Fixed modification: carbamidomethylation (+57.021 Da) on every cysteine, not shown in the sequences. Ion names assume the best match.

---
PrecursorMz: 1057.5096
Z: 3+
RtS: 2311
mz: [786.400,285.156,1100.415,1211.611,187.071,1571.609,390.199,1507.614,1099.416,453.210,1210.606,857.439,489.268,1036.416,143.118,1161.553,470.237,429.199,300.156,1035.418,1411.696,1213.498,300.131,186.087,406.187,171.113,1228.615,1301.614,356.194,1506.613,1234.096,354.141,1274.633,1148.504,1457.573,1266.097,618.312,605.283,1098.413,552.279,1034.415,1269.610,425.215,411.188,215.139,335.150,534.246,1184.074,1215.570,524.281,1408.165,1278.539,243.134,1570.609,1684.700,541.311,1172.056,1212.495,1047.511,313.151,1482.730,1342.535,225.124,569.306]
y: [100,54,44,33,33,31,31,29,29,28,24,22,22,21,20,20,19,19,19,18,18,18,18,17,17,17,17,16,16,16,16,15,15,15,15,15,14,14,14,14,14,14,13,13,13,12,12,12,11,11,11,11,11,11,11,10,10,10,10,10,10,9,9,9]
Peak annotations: 390.199 (y(3)) | 489.268 (y(4)) | 618.312 (y(5)) | 786.400 (y(7)) | 857.439 (y(8)) | 1047.511 (y(9)) | 1161.553 (y(10)) | 1274.633 (y(11)) | 1411.696 (y(12)) | 1482.730 (y(13)) | 1172.056 (y(21)^2) | 1215.570 (y(22)^2) | 1266.097 (y(23)^2) | 1301.614 (y(24)^2) | 1408.165 (y(27)^2) | 171.113 (b(2)) | 285.156 (b(3)) | 356.194 (b(4)) | 470.237 (b(6)) | 569.306 (b(7)) | 1234.096 (y(23)-CH4SO^2) | 1269.610 (y(24)-CH4SO^2) | 453.210 (b(6)-NH3) | 552.279 (b(7)-NH3) | 1210.606 (b(14)-CH4SO) | 143.118 (a(2)) | 541.311 (a(7)) | 186.087 (NA internal) | 215.139 (LE-CO internal) | 225.124 (LE-H2O internal) | 243.134 (LE internal) | 300.131 (NAGG internal) | 300.156 (GLE internal) | 1211.611 (b(14)-CH4SO+i)
Putative peptide: AVNAGGVATSGLEM(ox)TQNAAHLNW(kyn)APAEVNEK [highly likely, 90%]
Molecular formula: C133H212N40O48S; Calculated mass: 3169.5098 Da; Mass error: -0.9 ppm; Cleavages seen: 18 of 30

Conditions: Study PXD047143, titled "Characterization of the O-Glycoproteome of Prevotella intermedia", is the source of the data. This sample is of Prevotella intermedia ATCC 25611 = DSM 20706 origin. Sample details: strain: ATCC 25611. Proteolysis: trypsin. The instrument was Orbitrap Fusion Lumos.